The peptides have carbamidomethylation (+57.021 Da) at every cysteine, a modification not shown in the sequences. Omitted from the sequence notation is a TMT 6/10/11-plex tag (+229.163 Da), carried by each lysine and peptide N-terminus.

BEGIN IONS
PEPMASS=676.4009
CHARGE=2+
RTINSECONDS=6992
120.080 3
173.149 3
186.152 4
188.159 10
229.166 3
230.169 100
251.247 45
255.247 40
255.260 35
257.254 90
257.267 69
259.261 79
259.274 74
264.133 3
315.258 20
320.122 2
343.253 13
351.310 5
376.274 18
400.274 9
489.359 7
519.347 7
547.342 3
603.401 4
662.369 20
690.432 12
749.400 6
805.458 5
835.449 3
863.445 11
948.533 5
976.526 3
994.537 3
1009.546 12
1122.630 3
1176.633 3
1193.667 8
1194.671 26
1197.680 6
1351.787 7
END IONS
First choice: IGFDSNLK
Posterior probability: 99%
Modifications: only the fixed ones | Calculated monoisotopic mass: 1350.7913 Da | Error: -3.0 ppm | Share of listed intensity explained: 34% | Bonds covered: 7 of 7 | Protein: Vitellogenin domain-containing protein (MGAL_10B068583, A0A8B6DJL7) | Organism: Mytilus galloprovincialis | Measured neutral mass: 1350.787 Da
Labelled peaks: cleaved tag (230.169) | b4 (662.369) | a1 (315.258) | y1 (376.274) | b1 (343.253) | y7 (1009.546) | y4 (690.432) | b6 (863.445) | b2 (400.274) | p (1351.787) | y2 (489.359) | a3 (519.347) | b5 (749.400) | a7 (948.533) | y5 (805.458) | y3 (603.401) | imm(F) (120.080) | b3 (547.342) | a6 (835.449) | b7 (976.526)

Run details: Sample: Mytilus galloprovincialis. Sample conditions: material: oocytes; multiplexed conditions: seawater control, DMSO 1.5 M, ethylene glycol 1.5 M, each cryoprotectant with flash freezing or monitored slow freezing; fraction: 5. Digestion enzyme: trypsin. These spectra were measured on LTQ Orbitrap Elite.